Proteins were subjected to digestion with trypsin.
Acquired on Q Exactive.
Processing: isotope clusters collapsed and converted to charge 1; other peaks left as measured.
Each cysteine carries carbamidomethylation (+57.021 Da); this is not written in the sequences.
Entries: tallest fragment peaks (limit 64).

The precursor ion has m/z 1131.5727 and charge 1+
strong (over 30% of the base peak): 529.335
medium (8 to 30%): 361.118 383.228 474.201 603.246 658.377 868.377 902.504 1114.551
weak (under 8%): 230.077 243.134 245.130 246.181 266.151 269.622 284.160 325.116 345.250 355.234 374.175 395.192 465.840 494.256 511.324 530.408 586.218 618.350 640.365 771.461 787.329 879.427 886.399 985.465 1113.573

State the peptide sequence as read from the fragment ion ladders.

At charge 1+, a precursor m/z of 1131.5727 gives a neutral mass of 1130.565 Da.

y ions, from the C-terminus, starting at water plus a proton (19.018):
y2 246.181: +227.163 = a gap that may be K + V (this step gives no order)
y3 345.250: +99.069 = V
y5 529.335: +184.085 = a gap that may be P + S (this step gives no order)
y6 658.377: +129.042 = E
y7 771.461: +113.084 = L/I
y8 902.504: +131.043 = M
From the last y ion to the whole peptide (MH+): 229.07 = a gap that may be D + N (this step gives no order)

Reading from the N-terminal end, the b series starts at a proton (1.007):
b2 230.077: +229.070 = a gap that may be D + N (this step gives no order)
b3 361.118: +131.041 = M
b4 474.201: +113.083 = L/I
b5 603.246: +129.045 = E
b7 787.329: +184.083 = a gap that may be P + S (this step gives no order)
b8 886.399: +99.070 = V
b9 985.465: +99.066 = V
Whole peptide (MH+, less water) minus the last b ion: 128.10 = K

These steps get as far as <229.070>MLE<184.083>VVK, leaving the gaps open. Leu and Ile weigh the same, so both are written L.

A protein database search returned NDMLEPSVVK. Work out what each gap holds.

229.070 Da is ND, whose residues add up to 229.070.
184.083 Da is PS, whose residues add up to 184.085.
Total: 1130.564 Da calculated, 1130.565 Da from the precursor.

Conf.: 99%
Fragment assignments:
230.077: b2
243.134: int LE
245.130: int ML
246.181: y2
266.151: int PSV-H2O
284.160: int PSV
345.250: y3
361.118: b3
374.175: int MLE
383.228: int PSVV
474.201: b4
511.324: y5-H2O
529.335: y5
586.218: b5-NH3
603.246: b5
640.365: y6-H2O
658.377: y6
771.461: y7
787.329: b7
886.399: b8
902.504: y8
985.465: b9
1114.551: parent-NH3